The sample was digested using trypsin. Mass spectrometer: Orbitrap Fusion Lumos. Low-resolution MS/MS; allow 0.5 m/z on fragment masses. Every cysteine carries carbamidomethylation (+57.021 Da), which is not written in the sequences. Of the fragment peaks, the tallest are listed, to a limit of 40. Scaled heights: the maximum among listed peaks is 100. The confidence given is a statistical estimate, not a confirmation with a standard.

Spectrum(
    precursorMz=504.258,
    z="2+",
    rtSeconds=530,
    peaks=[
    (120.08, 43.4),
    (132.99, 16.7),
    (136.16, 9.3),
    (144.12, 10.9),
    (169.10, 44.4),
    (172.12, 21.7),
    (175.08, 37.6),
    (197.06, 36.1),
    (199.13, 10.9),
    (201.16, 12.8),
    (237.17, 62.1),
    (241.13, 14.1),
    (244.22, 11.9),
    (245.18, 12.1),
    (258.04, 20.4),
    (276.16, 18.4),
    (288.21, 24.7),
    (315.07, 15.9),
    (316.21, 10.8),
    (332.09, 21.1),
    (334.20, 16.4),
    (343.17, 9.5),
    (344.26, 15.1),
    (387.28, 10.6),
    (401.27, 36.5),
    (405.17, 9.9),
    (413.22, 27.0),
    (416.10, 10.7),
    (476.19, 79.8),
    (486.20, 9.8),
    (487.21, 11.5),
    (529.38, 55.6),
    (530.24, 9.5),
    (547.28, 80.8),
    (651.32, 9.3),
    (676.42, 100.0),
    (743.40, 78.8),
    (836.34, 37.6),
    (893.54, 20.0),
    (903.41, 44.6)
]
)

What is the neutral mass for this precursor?
The expression (m/z − 1.00728) × 2 evaluates to 1006.501 Da.

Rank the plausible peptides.
NGCFQLIR (confidence 99%)

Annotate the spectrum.
y5 at 676.42, y4 at 529.38, F immonium at 120.08, y1 at 175.08, y6 at 836.34, y3 at 401.27, y2 at 288.21, b2 at 172.12, b3 at 332.09, y7 at 893.54, b3-NH3 at 315.07, a2 at 144.12, y4+i at 530.24